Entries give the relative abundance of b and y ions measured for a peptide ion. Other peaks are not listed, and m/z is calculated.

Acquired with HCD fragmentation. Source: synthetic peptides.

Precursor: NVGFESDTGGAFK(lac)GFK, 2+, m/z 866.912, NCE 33
147.113 35 y1+
214.119 100 b2+
271.140 42 b3+
294.181 8 y2+
351.203 41 y3+
418.208 5 b4+
551.319 50 y4+
698.387 27 y5+
769.424 12 y6+
826.446 24 y7+
883.467 60 y8+
984.515 50 y9+
1099.542 31 y10+
1186.574 62 y11+
1315.616 45 y12+
1462.685 10 y13+
1519.706 37 y14+

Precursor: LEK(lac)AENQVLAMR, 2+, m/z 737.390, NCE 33
175.119 32 y1+
243.134 13 b2+
306.159 14 y2+
377.197 27 y3+
443.250 30 b3+
490.281 27 y4+
514.287 4 b4+
589.349 17 y5+
616.327 6 y10++
717.408 16 y6+
831.451 47 y7+
885.431 3 b7+
960.493 62 y8+
1031.530 100 y9+
1231.646 43 y10+

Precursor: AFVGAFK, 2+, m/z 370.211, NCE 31
147.113 15 y1+
219.113 42 b2+
261.158 3 y5++
294.181 21 y2+
318.181 1 b3+
334.692 2 y6++
365.218 7 y3+
375.203 4 b4+
422.240 51 y4+
446.240 1 b5+
521.308 100 y5+
593.308 1 b6+
668.377 15 y6+

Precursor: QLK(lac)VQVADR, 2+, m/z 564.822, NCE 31
175.119 83 y1+
242.150 14 b2+
271.171 6 b4++
290.146 7 y2+
361.183 36 y3+
442.266 22 b3+
444.251 13 y7++
460.251 33 y4+
500.793 4 y8++
541.334 2 b4+
588.310 72 y5+
669.393 1 b5+
687.378 100 y6+
768.461 1 b6+
887.495 52 y7+
1000.579 5 y8+

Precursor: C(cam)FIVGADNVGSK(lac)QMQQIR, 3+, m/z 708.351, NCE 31
175.119 100 y1+
288.203 35 y2+
416.262 36 y3+
502.271 7 y7++
544.320 41 y4+
574.298 8 y9++
577.280 24 b5+
623.832 3 y10++
648.317 1 b6+
675.361 57 y5+
738.367 1 y12++
803.419 75 y6+
908.473 4 y16++
1003.535 17 y7+
1033.477 6 b10+
1090.567 26 y8+
1147.589 88 y9+
1246.657 2 y10+

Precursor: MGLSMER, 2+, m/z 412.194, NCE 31
175.119 46 y1+
189.069 75 b2+
261.621 1 y4++
302.153 11 b3+
304.162 11 y2+
318.163 5 y5++
389.185 7 b4+
435.202 26 y3+
522.234 100 y4+
635.318 33 y5+
692.340 91 y6+

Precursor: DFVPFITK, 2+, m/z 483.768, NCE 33
147.113 13 y1+
248.160 26 y2+
263.103 72 b2+
303.186 10 y5++
361.245 23 y3+
508.313 9 y4+
605.366 100 y5+
704.434 33 y6+

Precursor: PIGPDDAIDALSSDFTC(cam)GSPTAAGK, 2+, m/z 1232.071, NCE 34
147.113 12 y1+
204.134 19 y2+
211.144 18 b2+
275.171 25 y3+
346.208 23 y4+
480.245 28 b5+
544.309 100 y6+
595.272 13 b6+
631.341 25 y7+
666.309 10 b7+
688.362 24 y8+
779.393 15 b8+
848.393 23 y9+
894.420 24 b9+
949.441 20 y10+
1096.509 17 y11+
1298.568 16 y13+
1367.633 12 b14+
1385.600 25 y14+
1498.684 16 y15+
1569.721 12 y16+
1684.748 14 y17+

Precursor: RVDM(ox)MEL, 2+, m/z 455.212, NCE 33
132.102 32 y1+
256.177 5 b2+
259.623 21 b4++
371.204 47 b3+
518.239 100 b4+
649.280 34 b5+
778.322 24 b6+

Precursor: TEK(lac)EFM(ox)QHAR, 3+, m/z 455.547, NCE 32
175.119 100 y1+
192.111 10 y3++
231.098 41 b2+
246.156 28 y2+
256.140 2 y4++
329.658 1 y5++
383.215 42 y3+
403.192 33 y6++
431.214 6 b3+
467.714 16 y7++
511.274 28 y4+
560.256 16 b4+
567.772 67 y8++
632.293 13 y9++
658.309 12 y5+
707.325 1 b5+
805.377 14 y6+
934.420 5 y7+

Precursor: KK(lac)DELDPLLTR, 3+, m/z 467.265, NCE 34
175.119 49 y1+
276.167 16 y2+
300.197 42 y5++
329.218 16 b2+
343.690 5 b5++
389.251 82 y3+
502.335 54 y4+
573.288 30 b4+
599.388 100 y5+
686.372 14 b5+
801.399 24 b6+